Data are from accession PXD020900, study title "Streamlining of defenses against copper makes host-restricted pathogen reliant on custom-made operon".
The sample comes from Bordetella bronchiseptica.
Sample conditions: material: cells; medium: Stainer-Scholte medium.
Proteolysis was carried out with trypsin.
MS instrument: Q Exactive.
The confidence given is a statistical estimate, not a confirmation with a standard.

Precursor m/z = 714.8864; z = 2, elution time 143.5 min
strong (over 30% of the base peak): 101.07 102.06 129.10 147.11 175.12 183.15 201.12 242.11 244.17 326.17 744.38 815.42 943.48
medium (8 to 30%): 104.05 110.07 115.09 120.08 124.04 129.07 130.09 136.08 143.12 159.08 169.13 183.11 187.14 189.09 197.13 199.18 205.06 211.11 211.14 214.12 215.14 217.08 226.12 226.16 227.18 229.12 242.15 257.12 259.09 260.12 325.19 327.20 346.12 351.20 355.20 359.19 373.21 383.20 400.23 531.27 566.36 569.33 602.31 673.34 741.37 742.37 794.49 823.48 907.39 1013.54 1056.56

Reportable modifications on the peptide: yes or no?
No, none to report.

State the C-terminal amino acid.
R = arginine.

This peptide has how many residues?
Residues: 14.

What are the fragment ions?
175.12,y1 +R
400.23,y3 +PQ
531.27,y4 +M
602.31,y5 +A
673.34,y6 +A
744.38,y7 +A
815.42,y8 +A
943.48,y9 +Q
1056.56,y10 +L
159.08,b2 +TG
260.12,b3 +T
373.21,b4 +L
383.20,y3-NH3
242.11,b3-H2O
355.20,b4-H2O
214.12,int AAA
101.07,Imm-Q
104.05,Imm-M

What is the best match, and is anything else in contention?
1) TGTLLQAAAAMPQR	99%
Probably mixed in: GAIKPVQQMSEEVGDPIDPK, 3+, precursor 713.36. Ions: b2 129.07, y1 147.11, b3 242.15, y2 244.17, y3 359.19, b6 566.36, y5 569.33